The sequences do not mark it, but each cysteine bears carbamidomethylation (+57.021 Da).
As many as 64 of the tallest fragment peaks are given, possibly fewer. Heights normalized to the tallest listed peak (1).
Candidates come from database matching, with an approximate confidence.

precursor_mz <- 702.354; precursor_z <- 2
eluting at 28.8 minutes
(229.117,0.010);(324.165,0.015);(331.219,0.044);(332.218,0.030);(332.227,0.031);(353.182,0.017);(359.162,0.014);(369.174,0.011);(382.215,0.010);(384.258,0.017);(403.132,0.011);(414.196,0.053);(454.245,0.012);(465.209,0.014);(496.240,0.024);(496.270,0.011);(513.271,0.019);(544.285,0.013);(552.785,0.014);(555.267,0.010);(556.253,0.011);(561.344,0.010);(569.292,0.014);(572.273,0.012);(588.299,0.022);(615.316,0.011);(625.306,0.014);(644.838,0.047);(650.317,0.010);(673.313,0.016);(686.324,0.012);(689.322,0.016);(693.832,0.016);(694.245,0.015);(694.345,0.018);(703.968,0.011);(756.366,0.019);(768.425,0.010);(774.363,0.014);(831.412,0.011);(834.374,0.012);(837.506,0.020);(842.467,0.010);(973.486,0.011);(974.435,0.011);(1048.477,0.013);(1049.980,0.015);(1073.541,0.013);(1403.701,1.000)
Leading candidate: DIANVTWASDRR - 90%
Mods: none
Formula: C59H94N20O20
Calculated monoisotopic mass: 1402.6953 Da
Share of listed intensity explained: 70%
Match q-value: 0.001
Source protein: Acylamino-acid-releasing enzyme (CCNA_03839, A0A0H3CEH6)
Precursor neutral mass: 1402.693 Da
Residues the ladder does not order: T6-D10
Assigned peaks: 229.12 is b2, 331.22 is y2, 414.20 is b4, 496.24 is b5-NH3, 513.27 is b5, 552.79 is y9++, 588.30 is y10++, 644.84 is y11++, 693.83 is precursor-NH3++, 973.49 is y8-NH3, 1403.70 is precursor

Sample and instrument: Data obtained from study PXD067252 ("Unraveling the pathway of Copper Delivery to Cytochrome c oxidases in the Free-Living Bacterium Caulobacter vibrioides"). The sample was sourced from Caulobacter vibrioides NA1000. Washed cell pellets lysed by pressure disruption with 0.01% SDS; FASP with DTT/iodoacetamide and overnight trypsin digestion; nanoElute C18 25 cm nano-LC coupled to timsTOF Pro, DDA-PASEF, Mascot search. Sample conditions: strain: NA1000; material: whole cells. Peptides were produced with trypsin as the protease. Acquisition was done on timsTOF Pro.